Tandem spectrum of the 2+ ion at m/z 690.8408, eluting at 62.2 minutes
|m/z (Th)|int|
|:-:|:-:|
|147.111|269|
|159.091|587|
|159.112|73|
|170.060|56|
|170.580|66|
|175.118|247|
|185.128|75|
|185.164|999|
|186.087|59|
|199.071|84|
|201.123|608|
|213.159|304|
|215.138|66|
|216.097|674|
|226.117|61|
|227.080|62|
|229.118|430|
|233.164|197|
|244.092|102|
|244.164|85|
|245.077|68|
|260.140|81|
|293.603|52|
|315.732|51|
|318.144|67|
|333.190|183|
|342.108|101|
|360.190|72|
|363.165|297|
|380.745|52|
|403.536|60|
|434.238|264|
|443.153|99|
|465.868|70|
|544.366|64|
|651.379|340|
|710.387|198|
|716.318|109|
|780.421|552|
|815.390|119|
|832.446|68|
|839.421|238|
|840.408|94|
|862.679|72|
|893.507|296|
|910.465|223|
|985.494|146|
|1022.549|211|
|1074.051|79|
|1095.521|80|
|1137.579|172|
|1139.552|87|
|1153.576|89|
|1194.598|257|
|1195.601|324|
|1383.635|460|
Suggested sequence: WGDEIEYTLVR
Probability correct: 0.99
Modifications: none
Formula: C63H93N15O20
Calculated mass: 1379.6721 Da
Error: -3.7 ppm
Bond coverage: 7 of 10
Protein: Glutamate--cysteine ligase (A0A3Q0KCJ1)
Location: 47-57
Order taken from the database: Y7-V10
Ion assignments: immonium W at 159.091; y(1) at 175.118; y(5) at 651.379; y(6) at 780.421; y(7) at 893.507; y(8) at 1022.549; y(9) at 1137.579; y(10) at 1194.598; y(10) M+1 at 1195.601
Probable co-eluting peptide: IVSQFIDDDKAEYITWK [z=3] - y(1) at 147.111; b(2) at 213.159; y(2) at 333.190; y(3) at 434.238; y(5) at 710.387; y(7) at 910.465; y(11) at 1383.635

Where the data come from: Organism(s): Schistosoma mansoni. Experimental condition: material: esophageal fragment of adult worm; time: adult, 45 days after mouse infection. The digest was prepared with trypsin. MS instrument: Q Exactive HF.